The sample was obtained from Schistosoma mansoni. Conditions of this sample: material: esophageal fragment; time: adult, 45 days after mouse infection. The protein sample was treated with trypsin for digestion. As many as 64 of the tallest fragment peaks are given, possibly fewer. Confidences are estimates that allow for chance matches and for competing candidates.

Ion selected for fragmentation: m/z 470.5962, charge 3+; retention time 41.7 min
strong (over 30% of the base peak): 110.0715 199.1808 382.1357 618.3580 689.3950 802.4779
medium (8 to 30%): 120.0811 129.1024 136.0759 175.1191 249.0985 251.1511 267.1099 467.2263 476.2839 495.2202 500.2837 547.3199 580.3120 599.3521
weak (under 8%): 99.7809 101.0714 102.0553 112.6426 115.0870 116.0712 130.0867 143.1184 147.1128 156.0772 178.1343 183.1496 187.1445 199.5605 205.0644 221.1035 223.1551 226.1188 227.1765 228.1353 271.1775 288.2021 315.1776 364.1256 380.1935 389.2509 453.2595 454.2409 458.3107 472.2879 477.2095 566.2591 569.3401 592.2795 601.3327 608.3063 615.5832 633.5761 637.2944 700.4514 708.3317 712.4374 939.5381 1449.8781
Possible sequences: {"LLDEHLAAASTIR": 0.99}
Molecular formula: C61H104N18O20
Bonds covered: 10 of 12
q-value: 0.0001
Source protein: Golgi SNAP receptor complex member 1 (G4VTW5)
Position in protein: 219-231
Protein's organism: Schistosoma mansoni
Observed mass: 1408.767 Da
Labelled peaks: [(175.1191, "y1"), (288.2021, "y2"), (389.2509, "y3"), (476.2839, "y4"), (547.3199, "y5"), (618.3580, "y6"), (689.3950, "y7"), (802.4779, "y8"), (939.5381, "y9"), (227.1765, "b2"), (608.3063, "b5"), (271.1775, "y2-NH3"), (601.3327, "y6-NH3"), (199.1808, "a2"), (580.3120, "a5"), (223.1551, "internal HL-CO"), (249.0985, "internal EH-H2O"), (251.1511, "internal HL"), (267.1099, "internal EH"), (364.1256, "internal DEH-H2O"), (380.1935, "internal EHL"), (382.1357, "internal DEH"), (495.2202, "internal LDEH"), (102.0553, "imm E"), (110.0715, "imm H")]